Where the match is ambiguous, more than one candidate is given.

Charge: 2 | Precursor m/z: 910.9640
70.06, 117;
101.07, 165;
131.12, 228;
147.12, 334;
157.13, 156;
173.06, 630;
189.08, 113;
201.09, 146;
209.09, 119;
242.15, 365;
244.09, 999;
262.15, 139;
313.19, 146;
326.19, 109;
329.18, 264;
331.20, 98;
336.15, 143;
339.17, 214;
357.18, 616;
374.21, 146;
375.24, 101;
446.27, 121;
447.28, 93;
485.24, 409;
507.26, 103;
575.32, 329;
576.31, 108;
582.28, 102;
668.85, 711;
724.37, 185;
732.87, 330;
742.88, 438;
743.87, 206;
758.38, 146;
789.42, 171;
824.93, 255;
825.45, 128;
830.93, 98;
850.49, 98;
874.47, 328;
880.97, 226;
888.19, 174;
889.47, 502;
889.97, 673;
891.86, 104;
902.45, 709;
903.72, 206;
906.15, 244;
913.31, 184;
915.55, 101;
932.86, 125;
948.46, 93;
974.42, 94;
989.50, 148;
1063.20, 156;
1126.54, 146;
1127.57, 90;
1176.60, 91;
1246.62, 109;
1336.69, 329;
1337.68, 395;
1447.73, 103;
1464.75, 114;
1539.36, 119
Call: [+43.0058]-EALQPIHDLADEAISR [0.90]
Formula: C77H125N23O28; Precursor mass error: +3.8 ppm; Backbone bonds with an ion: 12 of 15; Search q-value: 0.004; Measured neutral mass: 1819.913 Da; Order not fixed by the main ion series: L9-D11, S15-R16
Identified fragments: 244.09 (b2), 668.85 (y12++), 902.45 (prec-NH3++), 173.06 (b1), 357.18 (b3), 485.24 (b4), 1337.68 (y12 isotope), 242.15 (int. LQ), 732.87 (y13++), 1336.69 (y12), 575.32 (y5), 874.47 (y8), 329.18 (a3), 824.93 (y15++), 339.17 (b3-H2O), 724.37 (y13-NH3++), 789.42 (y14++), 101.07 (Q immonium), 989.50 (y9), 313.19 (int. ALQ), 1126.54 (y10), 201.09 (int. EA), 262.15 (y2), 446.27 (y4), 70.06 (P immonium), 1464.75 (y13), 1246.62 (b11), 1447.73 (y13-NH3), 582.28 (b5), 375.24 (y3)

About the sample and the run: Enzymatic digestion was performed using trypsin. Ion dissociation was performed by CID.